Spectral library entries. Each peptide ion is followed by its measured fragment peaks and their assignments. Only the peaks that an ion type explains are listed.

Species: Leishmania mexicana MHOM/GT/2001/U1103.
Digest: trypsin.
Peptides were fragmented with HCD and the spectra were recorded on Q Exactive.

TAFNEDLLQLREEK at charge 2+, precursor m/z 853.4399
[244.092, 0.327] = int NE
[262.118, 0.466] = int FN
[320.161, 0.162] = b3
[359.121, 0.254] = int NED
[391.161, 0.154] = int FNE
[506.190, 0.194] = int FNED
[561.300, 0.435] = y4
[674.380, 0.474] = y5
[784.433, 0.151] = y6-18
[785.422, 0.247] = y6-17
[802.443, 0.865] = y6
[898.504, 0.145] = y7-17
[915.526, 0.970] = y7
[1011.585, 0.133] = y8-17
[1028.607, 1.000] = y8
[1126.613, 0.206] = y9-17
[1143.639, 0.838] = y9
[1145.587, 0.126] = b10
[1254.666, 0.195] = y10-18
[1272.681, 0.548] = y10
[1368.703, 0.135] = y11-18
[1369.706, 0.241] = y11-17
[1386.722, 0.702] = y11
[1533.784, 0.280] = y12
Reliability: high

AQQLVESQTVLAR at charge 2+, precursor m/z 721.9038
[183.077, 0.264] = b2-17
[185.128, 0.019] = int LA
[185.166, 0.021] = int LV-28
[200.103, 0.484] = b2
[201.123, 0.023] = int TV
[213.159, 0.019] = int LV
[214.155, 0.133] = int QL-28
[216.097, 0.044] = int SQ
[229.117, 0.020] = int VE
[242.150, 0.141] = int QL
[246.155, 0.089] = y2
[257.124, 0.070] = int QQ
[311.135, 0.143] = b3-17
[328.161, 0.506] = b3
[341.220, 0.046] = int QLV
[342.212, 0.055] = y3-17
[359.240, 0.120] = y3
[413.250, 0.042] = a4
[423.232, 0.019] = b4-18
[441.242, 0.108] = b4
[458.309, 0.066] = y4
[559.357, 0.137] = y5
[613.348, 0.019] = y11-18(2+)
[687.414, 0.108] = y6
[756.432, 0.018] = y7-18
[757.415, 0.052] = y7-17
[774.447, 0.598] = y7
[885.474, 0.128] = y8-18
[886.466, 0.047] = y8-17
[903.489, 1.000] = y8
[984.539, 0.026] = y9-18
[1002.557, 0.964] = y9
[1115.643, 0.529] = y10
[1225.681, 0.045] = y11-18
[1226.681, 0.121] = y11-17
[1243.700, 0.339] = y11
Reliability: high

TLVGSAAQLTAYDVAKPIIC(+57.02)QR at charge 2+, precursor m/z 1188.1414
[187.144, 0.262] = a2
[197.129, 0.058] = b2-18
[213.160, 0.060] = int LV
[215.138, 0.296] = b2
[463.202, 0.203] = y3
[511.290, 0.067] = b6-18
[576.292, 0.060] = y4
[582.324, 0.071] = b7-18
[786.430, 1.000] = y6
[914.525, 0.296] = y7
[985.563, 0.226] = y8
[1084.636, 0.571] = y9
[1199.661, 0.329] = y10
[1362.720, 0.327] = y11
[1433.755, 0.306] = y12
[1534.807, 0.628] = y13
[1647.897, 0.352] = y14
[1758.904, 0.086] = y15-17
[1775.955, 0.234] = y15
[1846.986, 0.175] = y16
Reliability: high

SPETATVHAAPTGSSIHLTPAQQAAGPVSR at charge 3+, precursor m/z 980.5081
[185.092, 0.064] = b2
[199.108, 0.034] = int PT
[209.103, 0.049] = int HA
[223.155, 0.053] = int IH-28
[227.102, 0.060] = int PE
[251.150, 0.125] = int IH
[296.125, 0.043] = b3-18
[314.135, 0.081] = b3
[338.181, 0.035] = int TVH
[352.197, 0.046] = int HLT
[397.170, 0.048] = b4-18
[399.189, 0.032] = int PETA
[415.182, 0.056] = b4
[425.215, 0.038] = int SSIH
[468.208, 0.058] = b5-18
[486.218, 0.051] = b5
[515.290, 0.078] = y5
[569.252, 0.116] = b6-18
[586.333, 0.068] = y6
[587.268, 0.047] = b6
[657.371, 0.075] = y7
[668.325, 0.093] = b7-18
[688.827, 0.036] = b15-18(2+)
[716.885, 0.062] = y14(2+)
[785.427, 0.070] = y8
[805.391, 0.054] = b8-18
[823.398, 0.135] = b8
[894.434, 0.117] = b9
[913.491, 0.065] = y9
[965.471, 0.203] = b10
[984.532, 0.065] = y10
[988.021, 0.070] = y20(2+)
[1023.530, 0.048] = y21(2+)
[1059.056, 0.044] = y22(2+)
[1064.553, 0.051] = y11-17
[1081.574, 1.000] = y11
[1127.587, 0.137] = y23(2+)
[1164.604, 0.039] = y12-18
[1182.621, 0.526] = y12
[1295.707, 0.293] = y13
[1376.647, 0.074] = b15-18
[1394.650, 0.061] = b15
[1432.762, 0.179] = y14
[1489.739, 0.061] = b16-18
[1507.739, 0.120] = b16
[1975.039, 0.055] = y20
Reliability: high